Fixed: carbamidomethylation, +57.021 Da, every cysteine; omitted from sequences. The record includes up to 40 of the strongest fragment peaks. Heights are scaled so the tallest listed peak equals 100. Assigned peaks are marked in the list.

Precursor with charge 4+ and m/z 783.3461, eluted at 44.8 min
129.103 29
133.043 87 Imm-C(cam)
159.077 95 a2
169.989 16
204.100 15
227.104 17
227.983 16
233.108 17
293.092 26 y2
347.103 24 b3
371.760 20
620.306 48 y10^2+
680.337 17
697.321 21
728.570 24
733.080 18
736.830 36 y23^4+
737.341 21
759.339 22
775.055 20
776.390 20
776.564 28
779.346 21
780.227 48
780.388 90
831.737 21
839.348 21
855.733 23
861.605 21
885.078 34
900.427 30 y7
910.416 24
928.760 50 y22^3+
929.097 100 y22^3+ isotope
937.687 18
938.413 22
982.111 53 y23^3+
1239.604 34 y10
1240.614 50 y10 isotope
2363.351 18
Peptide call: DACGYCHTRTEQQFHPEIYKSTKCN
Reliability: 60%
Precursor neutral mass: 3129.355 Da

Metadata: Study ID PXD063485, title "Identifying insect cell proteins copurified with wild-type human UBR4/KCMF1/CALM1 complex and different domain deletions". Species sampled: Trichoplusia ni. Sample details: strain: High Five cells; material: purified recombinant human UBR4/KCMF1/CALM1 complex with copurified insect proteins; extract: HisTrap affinity and size-exclusion purification. For digestion, Asp-N was used. The peptide ions were fragmented by HCD; the mass spectrometer was Orbitrap Exploris 480.